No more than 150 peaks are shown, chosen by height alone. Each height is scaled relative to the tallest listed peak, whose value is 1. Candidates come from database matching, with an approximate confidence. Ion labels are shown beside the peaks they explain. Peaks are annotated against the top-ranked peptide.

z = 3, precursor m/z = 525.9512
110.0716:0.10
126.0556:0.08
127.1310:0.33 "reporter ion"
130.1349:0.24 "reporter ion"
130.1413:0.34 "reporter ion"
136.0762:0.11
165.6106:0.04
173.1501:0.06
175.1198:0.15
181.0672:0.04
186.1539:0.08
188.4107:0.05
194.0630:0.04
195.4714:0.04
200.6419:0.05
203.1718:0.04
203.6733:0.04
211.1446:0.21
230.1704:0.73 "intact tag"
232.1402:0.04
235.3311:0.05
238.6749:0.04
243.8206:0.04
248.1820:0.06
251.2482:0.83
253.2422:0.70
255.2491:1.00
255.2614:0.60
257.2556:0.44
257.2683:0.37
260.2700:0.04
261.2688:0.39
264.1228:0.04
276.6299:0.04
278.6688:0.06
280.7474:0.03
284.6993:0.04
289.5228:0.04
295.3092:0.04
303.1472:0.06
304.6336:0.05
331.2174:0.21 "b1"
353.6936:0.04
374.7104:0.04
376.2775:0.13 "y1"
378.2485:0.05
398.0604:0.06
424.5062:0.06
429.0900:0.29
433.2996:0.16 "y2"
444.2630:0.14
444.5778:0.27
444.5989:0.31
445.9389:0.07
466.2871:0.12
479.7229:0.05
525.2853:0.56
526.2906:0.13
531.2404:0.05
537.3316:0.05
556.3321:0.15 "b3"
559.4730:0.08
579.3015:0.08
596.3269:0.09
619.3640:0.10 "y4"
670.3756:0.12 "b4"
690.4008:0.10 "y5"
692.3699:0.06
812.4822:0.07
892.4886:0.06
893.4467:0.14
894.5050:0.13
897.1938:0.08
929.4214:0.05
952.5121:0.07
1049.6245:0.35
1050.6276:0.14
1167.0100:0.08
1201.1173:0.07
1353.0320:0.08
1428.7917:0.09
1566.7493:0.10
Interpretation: [TMT6plex]-TPQNESADAGK[TMT6plex]
How sure: fairly confident, 90%
Alternatives: none close
Mods: a TMT 6/10/11-plex tag on the N-terminus and a TMT 6/10/11-plex tag on K11 | Formula: C60[13C]8H112N16[15N]2O24 | Theoretical neutral mass: 1574.8306 Da | Precursor error: +0.7 ppm | Share of listed intensity explained: 20% | Backbone bonds with an ion: 7 of 10 | Source protein: Protein odr-4 homolog (A0A3Q2EBJ9) | Location: 47-57 | Protein's organism: Cyprinodon variegatus

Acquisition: The analysed material came from Cyprinodon variegatus. Experimental condition: run type: fraction series; material: liver; sex: male; TMT mix: 5 ethinyl estradiol 100 ng/L pools and 5 solvent control (DMSO) pools; time: 7 days exposure. Proteins were proteolysed with trypsin. Spectra were acquired on LTQ Orbitrap Elite.